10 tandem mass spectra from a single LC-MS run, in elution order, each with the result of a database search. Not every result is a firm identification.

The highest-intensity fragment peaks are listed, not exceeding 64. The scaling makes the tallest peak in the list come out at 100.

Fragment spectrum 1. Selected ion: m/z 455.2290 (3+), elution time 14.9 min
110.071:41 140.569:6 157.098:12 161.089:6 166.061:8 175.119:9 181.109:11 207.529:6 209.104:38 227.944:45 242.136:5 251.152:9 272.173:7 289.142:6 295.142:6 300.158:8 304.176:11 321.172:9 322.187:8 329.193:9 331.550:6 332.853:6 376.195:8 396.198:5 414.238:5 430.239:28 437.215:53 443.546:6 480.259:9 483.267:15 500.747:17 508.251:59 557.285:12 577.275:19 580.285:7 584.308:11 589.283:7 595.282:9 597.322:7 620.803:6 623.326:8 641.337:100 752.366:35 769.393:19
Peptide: HALDASQGT[Dehydrated]ATGPR (toss-up) or HALDASQGTAT[Dehydrated]GPR (long shot)
The site of the modification is ambiguous.
Measured neutral mass: 1362.665 Da
Assignments (best match): imm(H) (110.071), y1 (175.119), a2 (181.109), b2 (209.104), y5-18^2 (242.136), y2 (272.173), b6-18^2 (289.142), ALD internal (300.158), b3-18 (304.176), y7^2 (321.172), b3 (322.187), y3 (329.193), y8-18^2 (376.195), y4 (430.239), b4 (437.215), a5 (480.259), y5-18 (483.267), b5 (508.251), b6-18 (577.275), y6 (584.308), b6 (595.282), y7-18 (623.326), y7 (641.337), y8-17 (752.366), y8 (769.393)

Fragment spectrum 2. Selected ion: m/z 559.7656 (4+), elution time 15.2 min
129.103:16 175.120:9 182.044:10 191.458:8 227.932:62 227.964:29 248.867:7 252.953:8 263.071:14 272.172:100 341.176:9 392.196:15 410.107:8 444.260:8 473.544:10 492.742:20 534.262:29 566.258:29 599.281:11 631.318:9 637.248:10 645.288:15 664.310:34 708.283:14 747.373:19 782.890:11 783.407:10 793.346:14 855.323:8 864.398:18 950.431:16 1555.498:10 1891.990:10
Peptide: RSPEEKQEM[Oxidation]LQAEGSQC[Propionamide]AK (toss-up)
Measured neutral mass: 2235.033 Da
Assignments: y1-18 (129.103), y3 (392.196), b8^2 (492.742), b9^2 (566.258), b5 (599.281), y6 (664.310), y7 (793.346), y8 (864.398)

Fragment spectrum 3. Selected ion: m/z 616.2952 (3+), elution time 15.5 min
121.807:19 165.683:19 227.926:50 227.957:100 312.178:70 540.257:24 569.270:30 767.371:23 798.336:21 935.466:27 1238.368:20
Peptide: ARDPEPTPALHSM[Oxidation]DHR isolated at M+1 (very likely)
Chemical formula: C76H120N26O26S; Matched intensity: 48%; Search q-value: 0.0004; Measured neutral mass: 1845.864 Da (M+1 peak)
Assignments: y2 (312.178), y9^2 (540.257), b5 (569.270), b7 (767.371), y6 (798.336), b9 (935.466)

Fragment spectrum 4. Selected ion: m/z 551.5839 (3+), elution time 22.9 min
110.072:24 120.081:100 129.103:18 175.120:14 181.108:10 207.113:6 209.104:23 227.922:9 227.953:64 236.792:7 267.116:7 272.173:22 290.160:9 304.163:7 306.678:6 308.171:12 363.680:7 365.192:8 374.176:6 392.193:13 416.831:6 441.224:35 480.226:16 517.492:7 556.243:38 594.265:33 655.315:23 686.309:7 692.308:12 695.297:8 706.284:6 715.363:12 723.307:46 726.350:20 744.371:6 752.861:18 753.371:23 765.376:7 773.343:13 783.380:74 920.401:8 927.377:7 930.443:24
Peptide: HAVGN[Deamidated]NEFGAVDHER (very likely) or HAVGNN[Deamidated]EFGAVDHER (long shot)
The site of the modification is ambiguous.
Chemical formula: C69H101N23O25; Matched intensity: 68%; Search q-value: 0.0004; Measured neutral mass: 1651.730 Da
Assignments (best match): imm(H) (110.072), imm(F) (120.081), y1 (175.120), a2 (181.108), b2 (209.104), b3-18 (290.160), y2 (304.163), b3 (308.171), y6^2 (363.680), b4 (365.192), y7^2 (392.193), y3 (441.224), b5 (480.226), y4 (556.243), b6 (594.265), y5 (655.315), b7-17 (706.284), b7 (723.307), y6 (726.350), y7-18 (765.376), y7 (783.380), b9 (927.377), y8 (930.443)

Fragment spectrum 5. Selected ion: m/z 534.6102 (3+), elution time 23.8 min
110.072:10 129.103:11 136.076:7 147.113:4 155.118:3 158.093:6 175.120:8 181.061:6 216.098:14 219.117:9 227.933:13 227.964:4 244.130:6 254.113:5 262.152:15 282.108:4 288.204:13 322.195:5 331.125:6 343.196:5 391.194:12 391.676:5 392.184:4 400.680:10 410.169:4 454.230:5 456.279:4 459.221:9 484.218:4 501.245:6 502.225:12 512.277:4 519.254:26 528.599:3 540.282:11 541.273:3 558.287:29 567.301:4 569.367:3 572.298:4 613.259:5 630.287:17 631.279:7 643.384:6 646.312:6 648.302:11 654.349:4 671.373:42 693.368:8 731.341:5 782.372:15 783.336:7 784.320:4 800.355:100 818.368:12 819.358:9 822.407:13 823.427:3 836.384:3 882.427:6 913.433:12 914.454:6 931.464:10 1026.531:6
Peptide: SQDKVLLST[Dehydrated]EQESR (toss-up) or SQDKVLLSTE[Dehydrated]QESR (toss-up)
The site of the modification is ambiguous.
Measured neutral mass: 1600.809 Da
Assignments (best match): y1-17 (158.093), y1 (175.120), b2 (216.098), DK internal (244.130), y2 (262.152), b3 (331.125), DKV internal (343.196), y3 (391.194), y7-18^2 (400.680), DKVL internal (456.279), b4 (459.221), y4-18 (501.245), y4-17 (502.225), y4 (519.254), parent-18^3 (528.599), b5-18 (540.282), b5 (558.287), y10^2 (572.298), y5-18 (630.287), y5-17 (631.279), a6 (643.384), y5 (648.302), b6-17 (654.349), b6 (671.373), y6 (731.341), y7-18 (800.355), y7 (818.368), y8-18 (913.433), y8 (931.464), y9-18 (1026.531)

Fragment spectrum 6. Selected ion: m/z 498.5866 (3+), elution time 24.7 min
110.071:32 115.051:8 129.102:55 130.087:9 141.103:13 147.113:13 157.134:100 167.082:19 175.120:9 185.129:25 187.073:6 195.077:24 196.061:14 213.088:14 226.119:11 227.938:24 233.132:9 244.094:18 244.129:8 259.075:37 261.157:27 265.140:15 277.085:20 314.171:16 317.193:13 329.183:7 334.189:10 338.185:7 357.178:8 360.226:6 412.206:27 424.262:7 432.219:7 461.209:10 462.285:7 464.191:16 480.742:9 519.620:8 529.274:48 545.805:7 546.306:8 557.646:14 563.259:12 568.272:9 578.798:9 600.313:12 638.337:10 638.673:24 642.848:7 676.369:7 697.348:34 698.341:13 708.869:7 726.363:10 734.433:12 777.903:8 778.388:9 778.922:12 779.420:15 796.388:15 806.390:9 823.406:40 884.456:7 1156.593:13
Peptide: SLHTEEVPAPDAAR isolated at M+1 (near certain)
Chemical formula: C63H101N19O23; Matched intensity: 17%; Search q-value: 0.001; Measured neutral mass: 1492.738 Da (M+1 peak)
Assignments: imm(H) (110.071), y1 (175.120), y5^2 (265.140), y3 (317.193), b3 (338.185), y4 (432.219), y5 (529.274), b5 (568.272), y6 (600.313), b7-18 (778.388), b7 (796.388)

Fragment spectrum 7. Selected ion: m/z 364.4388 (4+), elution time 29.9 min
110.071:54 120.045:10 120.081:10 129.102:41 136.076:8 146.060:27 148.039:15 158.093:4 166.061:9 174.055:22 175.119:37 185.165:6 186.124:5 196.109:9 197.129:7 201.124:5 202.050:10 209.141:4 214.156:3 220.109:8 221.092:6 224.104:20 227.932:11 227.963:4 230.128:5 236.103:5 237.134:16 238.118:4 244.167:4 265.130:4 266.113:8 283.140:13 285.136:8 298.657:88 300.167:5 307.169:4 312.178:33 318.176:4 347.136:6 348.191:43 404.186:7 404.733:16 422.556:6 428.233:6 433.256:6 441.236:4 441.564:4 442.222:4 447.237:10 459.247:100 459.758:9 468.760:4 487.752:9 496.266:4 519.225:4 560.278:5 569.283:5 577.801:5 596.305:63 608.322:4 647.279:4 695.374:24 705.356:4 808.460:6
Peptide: DGKW[Dioxidation]QIVHFHR (very likely)
Chemical formula: C66H95N21O17; Matched intensity: 65%; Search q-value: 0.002; Measured neutral mass: 1453.726 Da
Assignments: imm(H) (110.071), imm(F) (120.081), y1-17 (158.093), y1 (175.119), GK internal (186.124), VH-28 internal (209.141), y3^2 (230.128), VH internal (237.134), b3-18 (283.140), HF internal (285.136), y4^2 (298.657), y2 (312.178), W[Dioxidation]Q internal (347.136), y5^2 (348.191), y6^2 (404.733), y9^3 (428.233), y3-18 (441.236), y3-17 (442.222), y10^3 (447.237), y3 (459.247), y7^2 (468.760), b4 (519.225), y8-17^2 (569.283), y8^2 (577.801), y4 (596.305), b5 (647.279), y5 (695.374), y6 (808.460)

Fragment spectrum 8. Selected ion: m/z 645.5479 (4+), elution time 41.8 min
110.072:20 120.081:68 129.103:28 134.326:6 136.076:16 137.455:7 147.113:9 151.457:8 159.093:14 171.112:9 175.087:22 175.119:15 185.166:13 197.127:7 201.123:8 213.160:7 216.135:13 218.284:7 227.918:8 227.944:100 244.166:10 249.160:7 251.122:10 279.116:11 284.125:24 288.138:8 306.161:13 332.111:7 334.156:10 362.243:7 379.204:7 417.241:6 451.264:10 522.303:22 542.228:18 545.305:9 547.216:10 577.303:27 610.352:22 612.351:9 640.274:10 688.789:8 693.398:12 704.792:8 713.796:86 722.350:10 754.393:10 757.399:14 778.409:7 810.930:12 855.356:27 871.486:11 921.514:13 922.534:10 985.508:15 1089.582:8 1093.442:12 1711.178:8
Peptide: FWAHEHW[Dioxidation]GLDDPADLM[Oxidation]TFSKK (long shot)
Measured neutral mass: 2578.162 Da
Assignments: imm(H) (110.072), imm(F) (120.081), y1-18 (129.103), y1 (147.113), imm(W) (159.093), DPA internal (284.125), a2 (306.161), b2 (334.156), y3 (362.243), y6^2 (379.204), b8^2 (542.228), y10-64^2 (545.305), y10^2 (577.303), y5 (610.352), y6-64 (693.398), b11-18^2 (704.792), b11^2 (713.796), y6 (757.399), b14^2 (855.356), y8-64 (921.514), y8 (985.508)

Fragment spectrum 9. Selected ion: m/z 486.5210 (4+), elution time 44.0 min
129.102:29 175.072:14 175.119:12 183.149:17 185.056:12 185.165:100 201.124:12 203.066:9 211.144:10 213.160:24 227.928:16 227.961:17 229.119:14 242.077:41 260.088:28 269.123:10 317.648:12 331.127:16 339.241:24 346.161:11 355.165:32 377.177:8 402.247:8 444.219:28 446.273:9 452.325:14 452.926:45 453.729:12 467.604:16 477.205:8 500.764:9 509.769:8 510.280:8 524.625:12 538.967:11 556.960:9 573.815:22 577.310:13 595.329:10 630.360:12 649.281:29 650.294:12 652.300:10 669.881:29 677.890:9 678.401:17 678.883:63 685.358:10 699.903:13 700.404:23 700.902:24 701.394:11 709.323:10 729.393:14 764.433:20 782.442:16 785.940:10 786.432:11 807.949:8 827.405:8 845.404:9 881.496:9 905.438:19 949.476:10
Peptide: VLDSGAPIKIPVGPETLGR and an aluminium ion in place of three protons (+23.958 Da), position not fixed by the fragments (toss-up)
Measured neutral mass: 1942.055 Da
Assignments: y1 (175.119), a2 (185.165), b2 (213.160), y7^2 (377.177), y4 (446.273), y13^3 (467.604), y15^3 (510.280), y13^2 (700.902), b9 (881.496), y9 (949.476)

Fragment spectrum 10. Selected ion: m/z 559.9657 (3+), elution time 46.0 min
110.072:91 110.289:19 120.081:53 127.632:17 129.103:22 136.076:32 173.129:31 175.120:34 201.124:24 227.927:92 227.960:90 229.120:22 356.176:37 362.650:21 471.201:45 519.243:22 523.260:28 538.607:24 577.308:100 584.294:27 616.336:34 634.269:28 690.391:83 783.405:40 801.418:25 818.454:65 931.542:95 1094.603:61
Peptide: IDAFHYIQLGT[Dehydrated]VYR (very likely)
Chemical formula: C80H116N20O20; Matched intensity: 66%; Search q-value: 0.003; Protein's organism: Heterocephalus glaber; Measured neutral mass: 1676.875 Da
Assignments: imm(H) (110.072), imm(F) (120.081), imm(Y) (136.076), y1 (175.120), a2 (201.124), b2 (229.120), AFH internal (356.176), DAFH internal (471.201), y5 (577.308), b5 (584.294), y10^2 (616.336), y6 (690.391), y7-17 (801.418), y7 (818.454), y8 (931.542), y9 (1094.603)

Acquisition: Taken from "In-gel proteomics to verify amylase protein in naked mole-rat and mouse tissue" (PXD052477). The study's record names Mus musculus and Heterocephalus glaber. Conditions of this sample: extract: in-gel tryptic digest. The digesting enzyme was trypsin. Data were collected with HCD fragmentation on Orbitrap Exploris 480.